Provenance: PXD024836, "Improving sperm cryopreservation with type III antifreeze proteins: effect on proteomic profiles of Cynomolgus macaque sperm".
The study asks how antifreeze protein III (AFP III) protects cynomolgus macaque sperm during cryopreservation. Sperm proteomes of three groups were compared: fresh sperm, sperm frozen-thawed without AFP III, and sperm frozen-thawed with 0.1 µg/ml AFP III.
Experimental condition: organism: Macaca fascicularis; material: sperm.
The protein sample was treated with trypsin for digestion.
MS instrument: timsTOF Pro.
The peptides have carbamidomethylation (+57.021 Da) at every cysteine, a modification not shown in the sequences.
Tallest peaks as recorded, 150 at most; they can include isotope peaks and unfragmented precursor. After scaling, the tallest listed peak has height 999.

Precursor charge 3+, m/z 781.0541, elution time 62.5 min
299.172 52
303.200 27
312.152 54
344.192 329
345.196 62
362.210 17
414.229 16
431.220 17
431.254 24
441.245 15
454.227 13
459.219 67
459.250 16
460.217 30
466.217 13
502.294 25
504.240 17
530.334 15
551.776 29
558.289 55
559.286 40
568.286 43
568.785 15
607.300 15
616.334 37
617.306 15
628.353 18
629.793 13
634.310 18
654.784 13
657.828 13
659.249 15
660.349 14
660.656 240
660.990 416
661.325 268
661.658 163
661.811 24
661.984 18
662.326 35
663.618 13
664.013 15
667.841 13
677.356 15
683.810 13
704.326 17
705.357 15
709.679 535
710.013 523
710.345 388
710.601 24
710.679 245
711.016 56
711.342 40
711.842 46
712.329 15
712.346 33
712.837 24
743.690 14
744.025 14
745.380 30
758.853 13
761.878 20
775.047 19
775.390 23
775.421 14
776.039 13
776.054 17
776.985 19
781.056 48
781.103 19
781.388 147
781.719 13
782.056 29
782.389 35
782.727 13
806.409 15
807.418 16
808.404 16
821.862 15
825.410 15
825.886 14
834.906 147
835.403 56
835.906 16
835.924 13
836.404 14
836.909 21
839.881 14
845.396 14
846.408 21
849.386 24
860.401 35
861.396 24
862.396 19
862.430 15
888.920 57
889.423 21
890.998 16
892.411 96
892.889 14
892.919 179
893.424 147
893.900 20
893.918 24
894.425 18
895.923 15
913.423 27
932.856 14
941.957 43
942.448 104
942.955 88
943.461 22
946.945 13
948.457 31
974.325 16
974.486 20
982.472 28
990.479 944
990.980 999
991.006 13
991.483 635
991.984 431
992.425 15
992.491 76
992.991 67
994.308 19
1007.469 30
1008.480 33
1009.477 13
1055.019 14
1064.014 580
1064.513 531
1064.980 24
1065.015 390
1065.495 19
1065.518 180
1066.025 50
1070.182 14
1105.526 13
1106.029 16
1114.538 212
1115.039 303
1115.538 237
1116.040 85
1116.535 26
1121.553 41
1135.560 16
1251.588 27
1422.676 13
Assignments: 303.200 y3+, 431.254 y4+, 502.294 y5+, 616.334 y6+, 745.380 y7+, 860.401 y8+, 1007.469 y9+, 504.240 y9++, 1135.560 y10+, 568.286 y10++, 1422.676 y13+, 711.842 y13++, 834.906 y15++, 892.411 y16++, 941.957 y17++, 990.479 y18++, 660.656 y18+++, 1064.014 y19++, 709.679 y19+++, 1114.538 y20++, 362.210 b3+, 459.250 b4+, 667.841 b12++, 414.229 y4-NH3+, 559.286 y10-H2O++, 1055.019 y19-H2O++, 1105.526 y20-H2O++, 344.192 b3-H2O+, 441.245 b4-H2O+, 946.945 b17-H2O++, 775.047 prec-H2O+++, 781.056 prec+++, 312.152 int(PVD), 459.219 int(FPVD), 558.289 int(PVDFV), 345.196 b3-H2O+ iso1, 568.785 y10++ iso1, 660.990 y18+++ iso1, 661.325 y18+++ iso2, 661.658 y18+++ iso3, 710.013 y19+++ iso1, 710.345 y19+++ iso2, 710.679 y19+++ iso3, 712.346 y13++ iso1, 835.403 y15++ iso1, 835.906 y15++ iso2, 836.404 y15++ iso3, 892.919 y16++ iso1, 893.424 y16++ iso2, 893.918 y16++ iso3, 990.980 y18++ iso1, 991.483 y18++ iso2, 991.984 y18++ iso3, 1008.480 y9+ iso1, 1009.477 y9+ iso2, 1064.513 y19++ iso1, 1065.015 y19++ iso2, 1065.518 y19++ iso3, 1106.029 y20-H2O++ iso1, 1115.039 y20++ iso1, 1115.538 y20++ iso2, 1116.040 y20++ iso3
Best candidate: ITFPVDFVTADKFDENAQVGK
Chance of being right: 0.99
Formula: C107H161N25O34
Explained intensity: 82%
Bonds covered: 15 of 20
Measured neutral mass: 2340.140 Da
Stretches of unproven order: F7-V8, T9-D11, V19-K21